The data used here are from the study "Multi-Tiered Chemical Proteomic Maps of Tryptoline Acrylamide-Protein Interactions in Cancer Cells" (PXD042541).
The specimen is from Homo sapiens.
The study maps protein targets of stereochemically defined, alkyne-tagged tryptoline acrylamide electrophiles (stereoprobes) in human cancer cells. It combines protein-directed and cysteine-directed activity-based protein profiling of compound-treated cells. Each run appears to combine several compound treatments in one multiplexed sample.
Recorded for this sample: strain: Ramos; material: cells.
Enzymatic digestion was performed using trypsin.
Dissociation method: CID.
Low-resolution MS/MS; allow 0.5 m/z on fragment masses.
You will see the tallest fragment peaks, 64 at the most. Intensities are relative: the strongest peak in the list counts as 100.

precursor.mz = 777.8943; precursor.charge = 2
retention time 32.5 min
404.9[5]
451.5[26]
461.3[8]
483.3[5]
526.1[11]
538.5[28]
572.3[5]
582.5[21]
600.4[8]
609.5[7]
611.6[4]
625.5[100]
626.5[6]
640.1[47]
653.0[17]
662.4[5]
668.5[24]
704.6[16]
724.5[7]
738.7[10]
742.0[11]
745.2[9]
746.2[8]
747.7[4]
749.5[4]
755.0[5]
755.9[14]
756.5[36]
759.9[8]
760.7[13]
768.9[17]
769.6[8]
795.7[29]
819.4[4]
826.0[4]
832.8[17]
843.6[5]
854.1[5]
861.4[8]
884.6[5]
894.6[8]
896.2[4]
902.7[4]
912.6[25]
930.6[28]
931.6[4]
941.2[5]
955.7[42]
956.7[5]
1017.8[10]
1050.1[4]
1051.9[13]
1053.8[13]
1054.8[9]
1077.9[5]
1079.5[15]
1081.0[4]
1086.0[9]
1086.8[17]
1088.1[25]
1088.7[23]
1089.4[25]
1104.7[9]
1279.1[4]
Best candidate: SYSYVC[Carbamidomethyl]GISSK[TMTpro]
Confidence: 0.99
Modified residues: carbamidomethylation on C6 and a TMTpro tag on K11
Molecular formula: C62[13C]7H108N14[15N]2O22S
Theoretical neutral mass: 1553.7720 Da
Intensity explained: 41%
Bonds covered: 8 of 10
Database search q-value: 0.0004
Source protein: GMP synthase [glutamine-hydrolyzing] (GMPS, P49915)
Order not fixed by the main ion series: S1-Y2, Y4-V5
Assignments: {"y3": 625.5, "y6": 955.7, "y5": 795.7, "y2": 538.5, "b8": 930.6, "y1": 451.5, "b8-H2O": 912.6, "p-H2O²⁺": 768.9, "y9²⁺": 653.0, "y4": 738.7, "b10": 1104.7, "b5": 600.4, "y8²⁺": 609.5, "y3+i": 626.5, "y6+i": 956.7, "b4-H2O": 483.3, "b8+i": 931.6}